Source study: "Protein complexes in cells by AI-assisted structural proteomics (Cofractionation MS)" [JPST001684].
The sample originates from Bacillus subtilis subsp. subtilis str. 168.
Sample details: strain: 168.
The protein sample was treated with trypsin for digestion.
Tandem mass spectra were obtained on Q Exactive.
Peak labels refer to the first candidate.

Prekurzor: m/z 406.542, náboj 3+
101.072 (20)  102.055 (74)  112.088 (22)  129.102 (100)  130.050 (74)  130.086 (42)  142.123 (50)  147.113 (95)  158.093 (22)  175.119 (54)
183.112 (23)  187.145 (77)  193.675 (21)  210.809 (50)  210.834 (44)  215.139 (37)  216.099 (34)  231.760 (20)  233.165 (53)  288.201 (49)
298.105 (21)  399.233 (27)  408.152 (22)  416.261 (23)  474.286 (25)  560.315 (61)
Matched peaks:
ion	m/z
y1 +R	175.12
y2 +I	288.20
y3 +Q	416.26
y5 +GS	560.32
b2 +IT	215.14
y1-NH3	158.09
y3-NH3	399.23
a2	187.15
imm Q	101.07
imm E	102.06
imm R-NH3	112.09
Shortlist: {"ITQGEEGSQIR": "confident, 99%"}
Modified residues: none; Elemental formula: C49H84N16O20; Matched intensity: 41%; Source protein: DEAD-box ATP-dependent RNA helicase CshB (cshB, P54475); Residues: 95-105; Taxon: Bacillus subtilis